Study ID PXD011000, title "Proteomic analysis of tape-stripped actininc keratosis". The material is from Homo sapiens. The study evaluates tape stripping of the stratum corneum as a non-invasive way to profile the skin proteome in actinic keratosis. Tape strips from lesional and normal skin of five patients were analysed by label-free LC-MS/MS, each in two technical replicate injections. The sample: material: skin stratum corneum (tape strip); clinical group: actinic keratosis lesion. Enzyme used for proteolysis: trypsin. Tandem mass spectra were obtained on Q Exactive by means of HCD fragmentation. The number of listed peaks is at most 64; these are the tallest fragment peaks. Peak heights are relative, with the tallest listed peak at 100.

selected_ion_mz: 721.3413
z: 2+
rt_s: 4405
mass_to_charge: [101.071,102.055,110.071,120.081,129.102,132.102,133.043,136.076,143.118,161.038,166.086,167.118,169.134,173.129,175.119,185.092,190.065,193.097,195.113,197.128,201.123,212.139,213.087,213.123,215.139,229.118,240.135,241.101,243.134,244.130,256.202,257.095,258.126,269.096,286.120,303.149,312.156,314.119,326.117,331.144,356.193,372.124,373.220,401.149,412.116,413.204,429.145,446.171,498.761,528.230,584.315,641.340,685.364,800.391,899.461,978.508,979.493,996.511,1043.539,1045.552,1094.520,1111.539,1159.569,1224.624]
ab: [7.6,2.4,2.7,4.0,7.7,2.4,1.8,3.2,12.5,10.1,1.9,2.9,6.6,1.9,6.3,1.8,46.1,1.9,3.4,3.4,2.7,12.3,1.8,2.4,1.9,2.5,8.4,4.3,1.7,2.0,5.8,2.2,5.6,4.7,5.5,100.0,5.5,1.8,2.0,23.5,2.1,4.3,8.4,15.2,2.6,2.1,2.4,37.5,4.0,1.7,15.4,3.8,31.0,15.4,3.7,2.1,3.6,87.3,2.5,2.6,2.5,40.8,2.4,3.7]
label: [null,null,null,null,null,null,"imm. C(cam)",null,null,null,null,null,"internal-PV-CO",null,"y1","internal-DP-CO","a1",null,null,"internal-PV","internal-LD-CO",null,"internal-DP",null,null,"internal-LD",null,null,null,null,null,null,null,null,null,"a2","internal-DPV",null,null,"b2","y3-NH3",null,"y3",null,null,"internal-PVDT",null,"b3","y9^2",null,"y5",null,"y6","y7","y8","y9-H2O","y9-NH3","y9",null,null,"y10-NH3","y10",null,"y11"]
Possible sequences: {"(cam)-C(cam)LDPVDTPNPTR": "65%"}